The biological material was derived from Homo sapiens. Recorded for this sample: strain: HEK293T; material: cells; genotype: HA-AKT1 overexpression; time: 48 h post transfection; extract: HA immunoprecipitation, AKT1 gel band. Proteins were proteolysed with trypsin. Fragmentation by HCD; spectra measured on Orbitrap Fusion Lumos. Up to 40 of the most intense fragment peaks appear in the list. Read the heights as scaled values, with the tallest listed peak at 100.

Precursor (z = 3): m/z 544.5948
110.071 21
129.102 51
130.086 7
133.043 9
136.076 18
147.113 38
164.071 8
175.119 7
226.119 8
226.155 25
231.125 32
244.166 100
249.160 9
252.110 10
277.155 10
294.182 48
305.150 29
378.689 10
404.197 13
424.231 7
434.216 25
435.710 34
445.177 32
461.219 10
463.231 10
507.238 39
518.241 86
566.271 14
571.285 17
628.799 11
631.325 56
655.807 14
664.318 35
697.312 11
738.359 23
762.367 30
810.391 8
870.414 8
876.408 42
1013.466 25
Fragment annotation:
H immonium: 110.071
y1-H2O: 129.102
y1-NH3: 130.086
C(cam) immonium: 133.043
Y immonium: 136.076
y1: 147.113
a1: 164.071
y2-H2O: 226.155
y2: 244.166
int(HN): 252.110
a2: 277.155
b2: 305.150
b6++: 378.689
y3: 404.197
b7++: 435.710
y4: 461.219
y9++: 507.238
y5: 518.241
y10++: 571.285
y11++: 628.799
y6: 631.325
y12-NH3++: 655.807
y12++: 664.318
b6-H2O: 738.359
y7: 762.367
b7: 870.414
y8: 876.408
y9: 1013.466
Best candidate: [Formyl]-YIADKHNMLGGC[Carbamidomethyl]PK
Confidence: 0.85
Runners-up: another sequence or form (0.15)
Formula: C70H110N20O21S2 | Monoisotopic mass: 1630.7596 Da | Precursor mass error: +1.8 ppm | Intensity explained: 79% | Bonds covered: 12 of 13 | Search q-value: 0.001 | Residues the ladder does not order: Y1-I2